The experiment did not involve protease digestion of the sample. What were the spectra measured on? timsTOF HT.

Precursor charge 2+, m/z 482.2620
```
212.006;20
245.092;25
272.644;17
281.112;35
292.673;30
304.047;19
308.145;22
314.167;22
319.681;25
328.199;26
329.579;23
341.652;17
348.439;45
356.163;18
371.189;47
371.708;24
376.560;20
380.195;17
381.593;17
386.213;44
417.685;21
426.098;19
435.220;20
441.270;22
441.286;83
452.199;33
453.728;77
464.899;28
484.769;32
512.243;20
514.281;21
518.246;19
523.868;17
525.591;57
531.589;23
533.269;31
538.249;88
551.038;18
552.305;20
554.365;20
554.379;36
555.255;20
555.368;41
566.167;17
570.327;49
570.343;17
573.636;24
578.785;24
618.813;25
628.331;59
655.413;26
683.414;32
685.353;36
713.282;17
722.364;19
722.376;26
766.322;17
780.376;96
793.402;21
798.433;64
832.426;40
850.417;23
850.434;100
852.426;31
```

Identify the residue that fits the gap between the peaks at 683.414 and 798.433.
A residue mass of 115.027, that of aspartate (D), matches the observed gap of 115.019.

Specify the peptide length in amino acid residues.
9 amino acid residues.

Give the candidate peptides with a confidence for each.
* IGAKALEDF	99%

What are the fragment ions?
281.11 y2+; 328.20 internal GAKA; 441.29 b5+; 554.37 b6+; 655.41 a7+; 683.41 b7+; 722.38 y6+; 793.40 y7+; 798.43 b8+; 832.43 y8-H2O+; 850.43 y8+

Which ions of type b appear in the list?
b5, b6, b7 and b8.